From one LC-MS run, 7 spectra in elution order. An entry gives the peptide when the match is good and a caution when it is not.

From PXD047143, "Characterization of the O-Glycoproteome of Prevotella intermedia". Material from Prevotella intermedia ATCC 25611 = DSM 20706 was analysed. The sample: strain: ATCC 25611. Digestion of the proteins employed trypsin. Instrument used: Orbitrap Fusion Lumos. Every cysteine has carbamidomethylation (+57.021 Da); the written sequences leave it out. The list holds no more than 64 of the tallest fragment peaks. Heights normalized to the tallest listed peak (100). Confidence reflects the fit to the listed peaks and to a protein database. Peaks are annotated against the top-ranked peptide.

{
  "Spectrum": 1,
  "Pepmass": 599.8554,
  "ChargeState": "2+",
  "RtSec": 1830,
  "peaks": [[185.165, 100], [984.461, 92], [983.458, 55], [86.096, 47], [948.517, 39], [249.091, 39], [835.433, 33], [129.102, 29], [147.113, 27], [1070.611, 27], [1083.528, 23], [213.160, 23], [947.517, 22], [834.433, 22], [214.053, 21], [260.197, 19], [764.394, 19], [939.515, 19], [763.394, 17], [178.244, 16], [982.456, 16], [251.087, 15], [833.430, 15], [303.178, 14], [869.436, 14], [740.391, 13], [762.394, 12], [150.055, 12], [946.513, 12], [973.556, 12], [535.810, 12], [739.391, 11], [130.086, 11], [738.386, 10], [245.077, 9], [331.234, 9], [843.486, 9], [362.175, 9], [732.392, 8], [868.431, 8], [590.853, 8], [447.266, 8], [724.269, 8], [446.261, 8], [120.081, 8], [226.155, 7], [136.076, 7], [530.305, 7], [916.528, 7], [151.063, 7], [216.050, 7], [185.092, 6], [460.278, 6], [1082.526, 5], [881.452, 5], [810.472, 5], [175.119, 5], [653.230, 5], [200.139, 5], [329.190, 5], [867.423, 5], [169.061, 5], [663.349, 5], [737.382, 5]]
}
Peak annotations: y1 (147.11); y2 (260.20); y4 (460.28); y8 (916.53); y9 (973.56); y10 (1070.61); y10²⁺ (535.81); b2 (226.16); b8 (810.47); b9 (939.52); y1-H2O (129.10); y1-NH3 (130.09); prec-H2O²⁺ (590.85); immonium L/I (86.10)
Rank 1: KPGSE[+14.0157]ILAELK (fairly confident)
Modified residues: methylation on E5 | Calculated monoisotopic mass: 1197.6969 Da | Error: -0.5 ppm | Intensity explained: 22% | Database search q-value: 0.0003

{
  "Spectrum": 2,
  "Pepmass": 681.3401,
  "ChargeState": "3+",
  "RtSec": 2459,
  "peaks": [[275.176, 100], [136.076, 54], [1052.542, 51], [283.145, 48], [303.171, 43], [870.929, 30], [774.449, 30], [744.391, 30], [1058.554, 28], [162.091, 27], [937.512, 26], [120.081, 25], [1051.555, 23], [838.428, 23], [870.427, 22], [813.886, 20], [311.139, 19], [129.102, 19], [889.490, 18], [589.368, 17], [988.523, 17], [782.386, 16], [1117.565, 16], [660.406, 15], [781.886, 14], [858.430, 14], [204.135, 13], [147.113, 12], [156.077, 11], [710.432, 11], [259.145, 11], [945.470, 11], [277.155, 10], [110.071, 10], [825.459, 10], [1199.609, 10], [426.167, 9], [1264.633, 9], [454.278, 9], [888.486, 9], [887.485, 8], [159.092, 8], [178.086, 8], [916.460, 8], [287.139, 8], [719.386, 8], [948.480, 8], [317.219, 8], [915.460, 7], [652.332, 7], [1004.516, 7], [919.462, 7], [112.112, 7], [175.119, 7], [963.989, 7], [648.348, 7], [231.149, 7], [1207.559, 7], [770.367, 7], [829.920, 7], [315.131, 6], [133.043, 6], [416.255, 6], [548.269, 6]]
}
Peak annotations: y1 (147.11); y2 (204.14); y3 (317.22); y4 (454.28); y6 (710.43); y7 (825.46); y8 (988.52); y9 (1117.57); y10 (1264.63); y12²⁺ (770.37); y13²⁺ (813.89); y14²⁺ (870.43); b2 (303.17); b3 (416.26); y1-H2O (129.10); y13-CH4SO²⁺ (781.89); y14-CH4SO²⁺ (838.43); a1 (112.11); a2 (275.18); immonium H (110.07); immonium F (120.08); immonium Y (136.08); y13-CH4SO²⁺ 13C (782.39); y14²⁺ 13C (870.93)
Rank 1: [+26.0157]-LYLSM[+15.9949]QFEYDKQHLGK (leaning)

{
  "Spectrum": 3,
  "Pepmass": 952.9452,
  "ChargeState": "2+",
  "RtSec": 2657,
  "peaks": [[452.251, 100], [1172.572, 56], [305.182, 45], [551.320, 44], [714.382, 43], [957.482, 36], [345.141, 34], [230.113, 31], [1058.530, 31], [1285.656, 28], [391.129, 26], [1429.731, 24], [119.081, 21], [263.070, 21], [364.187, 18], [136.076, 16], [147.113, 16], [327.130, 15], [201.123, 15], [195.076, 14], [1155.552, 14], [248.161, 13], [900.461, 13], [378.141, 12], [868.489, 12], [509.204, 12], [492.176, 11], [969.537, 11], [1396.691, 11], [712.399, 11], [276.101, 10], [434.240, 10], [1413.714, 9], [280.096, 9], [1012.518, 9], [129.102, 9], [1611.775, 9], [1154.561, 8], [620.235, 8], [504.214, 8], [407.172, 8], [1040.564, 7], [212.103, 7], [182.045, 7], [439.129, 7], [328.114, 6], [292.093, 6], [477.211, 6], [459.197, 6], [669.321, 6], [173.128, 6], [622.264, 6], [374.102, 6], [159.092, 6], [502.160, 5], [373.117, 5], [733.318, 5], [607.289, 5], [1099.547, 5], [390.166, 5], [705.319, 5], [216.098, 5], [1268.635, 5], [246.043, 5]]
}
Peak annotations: y1 (147.11); y2 (248.16); y3 (305.18); y4 (452.25); y5 (551.32); y6 (714.38); y7 (900.46); y8 (957.48); y9 (1058.53); y10 (1172.57); y11 (1285.66); y12 (1413.71); b2 (230.11); b3 (345.14); b4 (492.18); b5 (620.24); b6 (733.32); y1-H2O (129.10); y4-H2O (434.24); y10-H2O (1154.56); y10-NH3 (1155.55); y11-NH3 (1268.64); y12-NH3 (1396.69); y14-CH4SO (1611.78); b2-H2O (212.10); b3-H2O (327.13); b3-NH3 (328.11); b6-CH4SO (669.32); a6 (705.32); int. NT (216.10); int. DM[+15.9949] (263.07); int. M[+15.9949]Q (276.10); int. QDM[+15.9949] (391.13); int. GWY (407.17); int. NTGW (459.20); int. DM[+15.9949]QL (504.21); immonium Y (136.08); immonium W (159.09)
Rank 1: TQDM[+15.9949]QLNTGWYVFGTK (confident)
Modified residues: oxidation on M4 | Calculated monoisotopic mass: 1903.8774 Da | Error: -0.8 ppm | Intensity explained: 75% | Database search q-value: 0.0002

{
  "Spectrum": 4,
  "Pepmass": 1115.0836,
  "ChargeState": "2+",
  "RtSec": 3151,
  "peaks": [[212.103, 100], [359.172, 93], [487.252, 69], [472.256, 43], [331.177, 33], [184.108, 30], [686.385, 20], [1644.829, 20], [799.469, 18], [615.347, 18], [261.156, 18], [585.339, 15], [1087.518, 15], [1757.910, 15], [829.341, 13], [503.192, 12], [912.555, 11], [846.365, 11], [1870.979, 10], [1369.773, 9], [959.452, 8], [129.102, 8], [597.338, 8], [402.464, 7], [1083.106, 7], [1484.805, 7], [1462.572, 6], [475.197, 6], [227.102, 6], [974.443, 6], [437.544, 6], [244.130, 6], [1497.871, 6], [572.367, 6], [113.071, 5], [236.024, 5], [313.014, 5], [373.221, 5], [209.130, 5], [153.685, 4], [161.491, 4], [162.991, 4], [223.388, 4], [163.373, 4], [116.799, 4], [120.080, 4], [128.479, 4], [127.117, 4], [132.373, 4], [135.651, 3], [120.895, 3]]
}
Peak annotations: y2 (261.16); y4 (487.25); y5 (615.35); y6 (686.39); y7 (799.47); y8 (912.56); y12 (1369.77); y13 (1484.81); y14 (1644.83); y15 (1757.91); b2 (212.10); b3 (359.17); b4 (472.26); b5 (585.34); b8 (974.44); b9 (1087.52); y1-H2O (129.10); y2-NH3 (244.13); y5-H2O (597.34); a1 (113.07); a2 (184.11); a3 (331.18); int. PE (227.10); int. LCDN (503.19); immonium F (120.08)
Rank 1: [+26.0157]-NAFLLCDNLTEIIAKPENK (fairly confident)
Modified residues: an acetaldehyde adduct on the N-terminus | Calculated monoisotopic mass: 2228.1511 Da | Error: +0.7 ppm | Intensity explained: 80% | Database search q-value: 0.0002

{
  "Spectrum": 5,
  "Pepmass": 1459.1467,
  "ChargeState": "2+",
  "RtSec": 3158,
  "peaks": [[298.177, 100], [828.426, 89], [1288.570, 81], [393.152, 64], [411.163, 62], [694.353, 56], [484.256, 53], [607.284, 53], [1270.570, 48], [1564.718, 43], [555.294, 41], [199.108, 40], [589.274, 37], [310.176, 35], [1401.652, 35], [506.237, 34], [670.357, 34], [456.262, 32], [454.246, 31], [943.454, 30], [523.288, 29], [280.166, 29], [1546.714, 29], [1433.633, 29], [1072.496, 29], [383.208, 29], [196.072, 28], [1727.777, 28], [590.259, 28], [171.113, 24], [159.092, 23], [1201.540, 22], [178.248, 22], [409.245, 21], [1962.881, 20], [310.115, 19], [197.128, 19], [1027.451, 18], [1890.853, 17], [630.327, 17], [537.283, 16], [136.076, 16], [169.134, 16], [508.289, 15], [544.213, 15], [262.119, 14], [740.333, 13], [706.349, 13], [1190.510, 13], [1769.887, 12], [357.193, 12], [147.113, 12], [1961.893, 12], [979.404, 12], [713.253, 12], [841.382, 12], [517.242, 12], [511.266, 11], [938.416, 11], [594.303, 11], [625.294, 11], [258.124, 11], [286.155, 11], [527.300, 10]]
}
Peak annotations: y1 (147.11); y2 (310.18); y3 (409.25); y4 (523.29); y5 (670.36); y7 (828.43); y8 (943.45); y9 (1072.50); y10 (1201.54); y11 (1288.57); y12 (1401.65); y13 (1564.72); y14 (1727.78); y15 (1890.85); y16 (1961.89); b2 (199.11); b3 (298.18); b4 (484.26); b5 (555.29); b8 (841.38); b10 (1027.45); b11 (1190.51); y11-H2O (1270.57); y13-H2O (1546.71); b3-H2O (280.17); b5-H2O (537.28); b6-H2O (594.30); a2 (171.11); a4 (456.26); a5 (527.30); int. PV-CO (169.13); int. PV (197.13); int. WA (258.12); int. FN (262.12); int. VW (286.16); int. VWA (357.19); int. PVW (383.21); int. PVWA (454.25); int. PVWAG (511.27); immonium Y (136.08); immonium W (159.09); y16 13C (1962.88)
Rank 1: TPVWAGNDN[+0.9840]AYYYLSEEDGTFNVYK (fairly confident); alternatively TPVWAGN[+0.9840]DNAYYYLSEEDGTFNVYK (doubtful)
Modified residues: deamidation on N9 | Calculated monoisotopic mass: 2916.2766 Da | Error: +0.8 ppm | Intensity explained: 68% | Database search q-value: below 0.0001

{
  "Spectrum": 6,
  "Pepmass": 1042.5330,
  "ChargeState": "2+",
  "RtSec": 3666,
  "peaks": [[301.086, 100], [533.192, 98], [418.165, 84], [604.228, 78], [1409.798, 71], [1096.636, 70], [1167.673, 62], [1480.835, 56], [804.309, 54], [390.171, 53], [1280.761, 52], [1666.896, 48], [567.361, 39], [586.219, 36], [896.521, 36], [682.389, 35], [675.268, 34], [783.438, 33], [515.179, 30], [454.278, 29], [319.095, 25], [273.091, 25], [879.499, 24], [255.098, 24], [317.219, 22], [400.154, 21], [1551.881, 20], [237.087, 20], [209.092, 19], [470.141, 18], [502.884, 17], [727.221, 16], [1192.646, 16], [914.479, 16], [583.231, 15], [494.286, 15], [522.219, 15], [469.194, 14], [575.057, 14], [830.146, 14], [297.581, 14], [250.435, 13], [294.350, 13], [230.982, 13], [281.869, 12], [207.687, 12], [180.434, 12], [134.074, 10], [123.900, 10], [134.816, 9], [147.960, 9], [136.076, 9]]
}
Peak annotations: y3 (317.22); y4 (454.28); y5 (567.36); y6 (682.39); y7 (783.44); y8 (896.52); y10 (1096.64); y11 (1167.67); y12 (1280.76); y13 (1409.80); y14 (1480.84); y15 (1551.88); y16 (1666.90); b2 (319.10); b3 (418.17); b4 (533.19); b5 (604.23); b6 (675.27); b7 (804.31); y8-NH3 (879.50); b2-CH4SO (255.10); b2-H2O (301.09); b3-H2O (400.15); b4-CH4SO (469.19); b4-H2O (515.18); b5-H2O (586.22); a3 (390.17)
Rank 1: [+42.0106]-M[+15.9949]EVDAAELASLLTDLHVAK (fairly confident)
Modified residues: acetylation on the N-terminus and oxidation on M1 | Calculated monoisotopic mass: 2083.0507 Da | Error: +0.3 ppm | Intensity explained: 78% | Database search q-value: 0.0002

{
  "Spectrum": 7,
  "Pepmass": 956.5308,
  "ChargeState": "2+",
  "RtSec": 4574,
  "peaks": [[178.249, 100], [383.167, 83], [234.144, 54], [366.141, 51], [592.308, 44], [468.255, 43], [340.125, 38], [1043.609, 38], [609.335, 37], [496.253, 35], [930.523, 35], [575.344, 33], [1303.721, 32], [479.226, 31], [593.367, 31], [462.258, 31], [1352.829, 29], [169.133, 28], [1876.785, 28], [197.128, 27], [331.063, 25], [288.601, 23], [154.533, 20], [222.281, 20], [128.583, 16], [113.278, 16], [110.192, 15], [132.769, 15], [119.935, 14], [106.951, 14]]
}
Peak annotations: y2 (234.14); y4 (462.26); y5 (575.34); y8 (930.52); y9 (1043.61); y11 (1303.72); b4 (383.17); b5 (496.25); b6 (609.34); b4-NH3 (366.14); b5-NH3 (479.23); b6-NH3 (592.31); a5 (468.26)
Rank 1: [+26.0157]-QGNGLLM[+15.9949]LINQLLDISK (fairly confident)
Modified residues: an acetaldehyde adduct on the N-terminus and oxidation on M7 | Calculated monoisotopic mass: 1911.0499 Da | Error: -1.5 ppm | Intensity explained: 54% | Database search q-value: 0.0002